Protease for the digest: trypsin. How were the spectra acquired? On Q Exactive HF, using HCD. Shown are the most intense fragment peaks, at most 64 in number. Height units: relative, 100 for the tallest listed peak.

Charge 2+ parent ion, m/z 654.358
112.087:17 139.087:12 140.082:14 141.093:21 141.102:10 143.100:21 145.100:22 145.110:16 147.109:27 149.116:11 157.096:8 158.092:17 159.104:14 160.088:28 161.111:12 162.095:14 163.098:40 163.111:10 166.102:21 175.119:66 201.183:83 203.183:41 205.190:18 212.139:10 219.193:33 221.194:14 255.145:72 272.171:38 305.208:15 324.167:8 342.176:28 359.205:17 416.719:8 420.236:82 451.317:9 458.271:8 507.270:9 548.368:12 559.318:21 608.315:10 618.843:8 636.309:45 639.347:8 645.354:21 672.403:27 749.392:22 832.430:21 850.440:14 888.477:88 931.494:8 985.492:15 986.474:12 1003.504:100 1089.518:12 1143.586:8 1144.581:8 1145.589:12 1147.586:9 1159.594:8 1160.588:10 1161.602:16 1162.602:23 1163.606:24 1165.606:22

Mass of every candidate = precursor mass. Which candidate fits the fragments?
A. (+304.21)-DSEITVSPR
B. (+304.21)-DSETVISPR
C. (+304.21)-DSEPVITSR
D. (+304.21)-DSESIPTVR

Choice A ((+304.21)-DSEITVSPR).

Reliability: 99%
Peak labels: 888.477 (y8); 420.236 (b1); 255.145 (y2-17); 175.119 (y1); 636.309 (b3); 272.171 (y2); 342.176 (y3-17); 672.403 (y6); 749.392 (b4); 645.354 (precursor-18^2); 832.430 (b5-18); 559.318 (y5); 359.205 (y3); 112.087 (immonium R-17); 158.092 (y1-17); 850.440 (b5); 608.315 (a3); 507.270 (b2); 458.271 (y4); 931.494 (b6-18)